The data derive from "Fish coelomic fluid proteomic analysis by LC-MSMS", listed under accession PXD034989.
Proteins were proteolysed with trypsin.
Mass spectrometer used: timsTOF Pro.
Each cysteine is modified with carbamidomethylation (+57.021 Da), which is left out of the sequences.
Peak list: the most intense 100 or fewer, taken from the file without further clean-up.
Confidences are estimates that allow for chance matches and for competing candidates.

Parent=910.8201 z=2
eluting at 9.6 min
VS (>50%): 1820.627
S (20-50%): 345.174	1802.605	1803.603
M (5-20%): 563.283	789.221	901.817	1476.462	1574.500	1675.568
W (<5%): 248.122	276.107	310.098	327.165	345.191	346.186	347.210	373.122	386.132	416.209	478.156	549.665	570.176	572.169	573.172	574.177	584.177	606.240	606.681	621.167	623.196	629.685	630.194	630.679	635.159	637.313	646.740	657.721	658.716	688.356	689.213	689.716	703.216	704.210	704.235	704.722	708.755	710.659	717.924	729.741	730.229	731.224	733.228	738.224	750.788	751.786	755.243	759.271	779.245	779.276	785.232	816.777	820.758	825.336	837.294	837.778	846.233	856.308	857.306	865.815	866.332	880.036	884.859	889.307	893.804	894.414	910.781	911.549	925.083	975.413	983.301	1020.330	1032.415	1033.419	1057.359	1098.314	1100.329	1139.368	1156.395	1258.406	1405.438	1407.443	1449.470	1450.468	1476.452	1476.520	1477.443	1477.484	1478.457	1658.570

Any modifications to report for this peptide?
No, none to report.

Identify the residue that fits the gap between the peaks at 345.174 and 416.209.
Peak-to-peak difference 71.035; matches alanine (A), residue mass 71.037.

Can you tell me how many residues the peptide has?
The peptide has 15 residues.

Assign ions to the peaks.
y2 (248.122), y3 (345.174), y4 (416.209), y5 (563.283), y8 (975.413), y9 (1032.415), y13^2+ (750.788), b4 (572.169), b6 (789.221), b7 (846.233), b8 (983.301), b9 (1098.314), b9^2+ (549.665), b10^2+ (629.685), b11 (1405.438), b11^2+ (703.216), b12 (1476.462), b14^2+ (837.778), y3-H2O (327.165), b10-NH3^2+ (621.167), b12-H2O^2+ (729.741), b12-NH3^2+ (730.229), precursor-H2O^2+ (901.817), precursor (1820.627), y9 13C (1033.419)

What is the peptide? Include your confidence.
1) CCHNGCGHDCFAPTQ 0.99

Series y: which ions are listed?
y2, y3, y4, y5, y8, y9 and y13.

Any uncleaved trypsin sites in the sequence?
The peptide contains none.

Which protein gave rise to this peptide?
WAP domain-containing protein (LOC106572146, A0ABM3CZS3, Salmo salar), residues 149 to 163 (not unique: other genes encoding it, 9).